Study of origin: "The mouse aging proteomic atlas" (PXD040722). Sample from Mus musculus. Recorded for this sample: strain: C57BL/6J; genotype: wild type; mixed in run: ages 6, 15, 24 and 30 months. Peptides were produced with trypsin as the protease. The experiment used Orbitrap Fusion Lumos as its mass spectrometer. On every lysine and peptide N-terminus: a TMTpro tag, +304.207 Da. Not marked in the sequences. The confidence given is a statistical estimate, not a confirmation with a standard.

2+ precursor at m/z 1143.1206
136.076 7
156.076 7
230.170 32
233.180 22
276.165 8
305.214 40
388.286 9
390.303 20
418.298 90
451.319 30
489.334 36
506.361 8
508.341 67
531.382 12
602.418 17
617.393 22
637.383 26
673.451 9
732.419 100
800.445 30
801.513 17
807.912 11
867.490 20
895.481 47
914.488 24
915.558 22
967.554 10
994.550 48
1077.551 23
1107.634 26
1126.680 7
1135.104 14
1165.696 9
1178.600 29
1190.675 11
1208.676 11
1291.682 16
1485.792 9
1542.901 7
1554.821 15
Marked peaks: 451.319 = y1, 508.341 = y2, 637.383 = y3, 800.445 = y4, 914.488 = y5, 1077.551 = y6, 1178.600 = y7, 1291.682 = y8, 418.298 = b1, 489.334 = b2, 617.393 = b3, 732.419 = b4, 895.481 = b5, 994.550 = b6, 1107.634 = b7, 1208.676 = b8, 1485.792 = b10, 1190.675 = b8-H2O, 390.303 = a1, 867.490 = a5, 136.076 = immonium Y, 305.214 = whole tag
Possible sequences:
1. LAQDYVLTYNYEGK | 99%
Monoisotopic mass: 2284.2236 Da
Precursor error: +1.3 ppm
Intensity explained: 76%
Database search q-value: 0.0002
Stretches of unproven order: none